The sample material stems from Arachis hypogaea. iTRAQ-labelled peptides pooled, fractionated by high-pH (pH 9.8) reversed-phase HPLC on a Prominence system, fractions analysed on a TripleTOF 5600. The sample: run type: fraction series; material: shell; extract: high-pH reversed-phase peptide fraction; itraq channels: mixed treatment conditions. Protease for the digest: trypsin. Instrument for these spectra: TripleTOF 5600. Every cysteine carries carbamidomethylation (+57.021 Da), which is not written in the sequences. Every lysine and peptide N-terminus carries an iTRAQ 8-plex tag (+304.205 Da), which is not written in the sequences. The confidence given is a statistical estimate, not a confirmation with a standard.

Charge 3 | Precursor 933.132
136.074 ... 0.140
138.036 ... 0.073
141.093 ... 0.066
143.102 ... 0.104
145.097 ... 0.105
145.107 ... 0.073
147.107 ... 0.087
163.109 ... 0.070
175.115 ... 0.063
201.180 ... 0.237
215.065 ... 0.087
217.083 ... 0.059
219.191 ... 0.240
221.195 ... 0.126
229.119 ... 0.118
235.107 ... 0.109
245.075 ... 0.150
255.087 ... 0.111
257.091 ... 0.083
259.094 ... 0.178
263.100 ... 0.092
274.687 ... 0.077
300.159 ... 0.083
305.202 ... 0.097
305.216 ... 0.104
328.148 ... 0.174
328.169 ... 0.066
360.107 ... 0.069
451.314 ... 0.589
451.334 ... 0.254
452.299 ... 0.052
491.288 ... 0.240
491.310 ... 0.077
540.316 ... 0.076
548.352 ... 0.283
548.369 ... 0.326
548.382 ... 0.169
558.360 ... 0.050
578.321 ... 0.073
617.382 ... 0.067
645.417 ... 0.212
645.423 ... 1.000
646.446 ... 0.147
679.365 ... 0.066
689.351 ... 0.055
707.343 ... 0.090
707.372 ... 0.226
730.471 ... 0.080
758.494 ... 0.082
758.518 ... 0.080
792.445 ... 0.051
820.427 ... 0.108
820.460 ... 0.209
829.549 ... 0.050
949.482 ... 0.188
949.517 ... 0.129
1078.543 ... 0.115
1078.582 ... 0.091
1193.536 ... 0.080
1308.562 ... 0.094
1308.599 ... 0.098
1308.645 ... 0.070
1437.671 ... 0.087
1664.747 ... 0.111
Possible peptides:
- WSELEEDDENLDFLLPPK | 0.99
Mods: only the fixed ones; Formula: C113[13C]14H193N27[15N]2O41; Monoisotopic mass: 2796.4319 Da; Matched intensity: 39%; Backbone bonds with an ion: 12 of 17; Residues the ladder does not order: E9-L11, D12-L14
Assigned peaks: 645.42 y3, 451.31 y1, 548.37 y2, 491.29 b1, 707.37 b3, 820.46 b4, 949.48 b5, 1078.54 b6, 1664.75 b11, 1308.60 b8, 758.52 y4, 274.69 y2^2+, 578.32 b2, 679.37 a3, 689.35 b3-H2O